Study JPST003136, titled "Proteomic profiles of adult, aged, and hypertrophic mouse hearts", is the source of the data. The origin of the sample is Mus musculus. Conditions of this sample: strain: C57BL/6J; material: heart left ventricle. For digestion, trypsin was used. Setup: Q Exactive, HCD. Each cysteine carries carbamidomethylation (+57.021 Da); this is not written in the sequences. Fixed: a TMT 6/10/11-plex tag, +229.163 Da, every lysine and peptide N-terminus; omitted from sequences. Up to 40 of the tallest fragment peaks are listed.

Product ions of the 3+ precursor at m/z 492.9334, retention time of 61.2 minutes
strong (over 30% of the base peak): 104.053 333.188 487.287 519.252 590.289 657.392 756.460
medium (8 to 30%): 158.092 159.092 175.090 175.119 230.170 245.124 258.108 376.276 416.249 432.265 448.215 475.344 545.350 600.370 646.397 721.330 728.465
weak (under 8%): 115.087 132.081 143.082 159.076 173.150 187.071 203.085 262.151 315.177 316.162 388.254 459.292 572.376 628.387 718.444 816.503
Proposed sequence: WALGVMAADASR
Estimated confidence: 0.99
Also possible: none close
Modified residues: only the fixed ones | Molecular formula: C62[13C]4H106N17[15N]O18S | Theoretical neutral mass: 1475.7758 Da | Precursor error: +1.8 ppm
Peaks accounted for:
y1 175.119
y2 262.151
y3 333.188
y4 448.215
y5 519.252
y6 590.289
y7 721.330
b1 416.249
b2 487.287
b3 600.370
b4 657.392
b5 756.460
y1-NH3 158.092
y2-NH3 245.124
y3-H2O 315.177
y3-NH3 316.162
a1 388.254
a2 459.292
a3 572.376
a5 728.465
internal AA-CO 115.087
internal AA 143.082
internal AS 159.076
internal MA-CO 175.090
internal AD 187.071
internal MA 203.085
internal AAD 258.108
immonium M 104.053
immonium W 159.092
intact tag 230.170